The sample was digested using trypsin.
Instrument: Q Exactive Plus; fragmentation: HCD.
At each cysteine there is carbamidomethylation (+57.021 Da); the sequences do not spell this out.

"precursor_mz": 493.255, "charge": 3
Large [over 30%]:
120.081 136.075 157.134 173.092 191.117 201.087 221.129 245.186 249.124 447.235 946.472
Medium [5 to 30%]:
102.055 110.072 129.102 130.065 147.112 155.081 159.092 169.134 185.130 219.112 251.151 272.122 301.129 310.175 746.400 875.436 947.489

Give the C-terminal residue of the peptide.
K, that is, lysine.

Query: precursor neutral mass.
It is 1476.743 Da, since (m/z − 1.00728) × 3 gives that value.

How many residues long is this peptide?
12 residues.

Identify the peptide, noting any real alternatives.
LAEAFAEWLHYK - 0.99

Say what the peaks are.
147.112: y1 | 310.175: y2 | 447.235: y3 | 746.400: y5 | 875.436: y6 | 946.472: y7 | 185.130: b2 | 129.102: y1-H2O | 157.134: a2 | 173.092: int(AE-CO) | 191.117: int(AF-CO) | 201.087: int(AE) | 219.112: int(AF) | 251.151: int(LH) | 272.122: int(AEA) | 301.129: int(HY) | 102.055: immonium E | 110.072: immonium H | 120.081: immonium F | 136.075: immonium Y | 159.092: immonium W

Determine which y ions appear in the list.
y1, y2, y3, y5, y6 and y7.

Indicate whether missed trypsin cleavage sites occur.
Zero missed sites.